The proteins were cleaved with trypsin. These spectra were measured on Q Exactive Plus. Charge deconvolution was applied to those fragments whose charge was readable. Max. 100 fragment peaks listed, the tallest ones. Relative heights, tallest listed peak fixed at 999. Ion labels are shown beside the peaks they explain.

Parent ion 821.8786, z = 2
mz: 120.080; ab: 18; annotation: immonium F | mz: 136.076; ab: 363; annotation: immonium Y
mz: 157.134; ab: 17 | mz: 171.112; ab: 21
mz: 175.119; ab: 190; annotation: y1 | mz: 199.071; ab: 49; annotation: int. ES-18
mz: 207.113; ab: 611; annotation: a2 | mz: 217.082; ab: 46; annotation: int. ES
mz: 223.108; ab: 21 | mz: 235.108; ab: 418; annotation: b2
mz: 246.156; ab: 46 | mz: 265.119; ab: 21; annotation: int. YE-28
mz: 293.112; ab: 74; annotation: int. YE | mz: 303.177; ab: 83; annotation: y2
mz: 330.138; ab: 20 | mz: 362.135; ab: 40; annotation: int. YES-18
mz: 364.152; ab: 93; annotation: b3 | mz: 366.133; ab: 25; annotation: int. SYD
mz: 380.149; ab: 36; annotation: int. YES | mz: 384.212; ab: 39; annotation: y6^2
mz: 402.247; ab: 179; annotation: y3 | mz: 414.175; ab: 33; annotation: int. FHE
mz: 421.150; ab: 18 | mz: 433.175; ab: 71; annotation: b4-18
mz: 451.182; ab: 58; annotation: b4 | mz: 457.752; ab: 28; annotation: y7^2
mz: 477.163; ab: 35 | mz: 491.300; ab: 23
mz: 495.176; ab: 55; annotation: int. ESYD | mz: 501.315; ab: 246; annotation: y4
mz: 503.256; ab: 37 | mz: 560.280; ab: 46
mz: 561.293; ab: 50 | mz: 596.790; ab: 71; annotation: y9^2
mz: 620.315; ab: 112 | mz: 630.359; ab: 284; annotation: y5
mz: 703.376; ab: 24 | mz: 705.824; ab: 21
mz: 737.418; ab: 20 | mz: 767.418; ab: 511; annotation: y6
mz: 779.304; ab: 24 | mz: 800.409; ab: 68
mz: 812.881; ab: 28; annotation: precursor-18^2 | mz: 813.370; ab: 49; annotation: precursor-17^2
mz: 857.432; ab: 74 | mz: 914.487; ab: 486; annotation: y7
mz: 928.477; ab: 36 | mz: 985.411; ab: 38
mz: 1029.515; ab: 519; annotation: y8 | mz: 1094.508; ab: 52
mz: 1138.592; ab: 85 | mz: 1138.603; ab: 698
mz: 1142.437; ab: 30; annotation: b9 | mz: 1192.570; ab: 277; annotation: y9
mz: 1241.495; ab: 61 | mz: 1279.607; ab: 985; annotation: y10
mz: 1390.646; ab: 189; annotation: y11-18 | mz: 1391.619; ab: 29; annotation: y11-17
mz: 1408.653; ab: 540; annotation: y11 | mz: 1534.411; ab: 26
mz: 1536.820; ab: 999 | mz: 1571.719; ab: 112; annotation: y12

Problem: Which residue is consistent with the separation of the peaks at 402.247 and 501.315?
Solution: A gap of 99.068 fits valine (V), residue mass 99.068.

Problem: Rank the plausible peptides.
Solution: AYESYDFHEVVQR
Est. probability: 0.99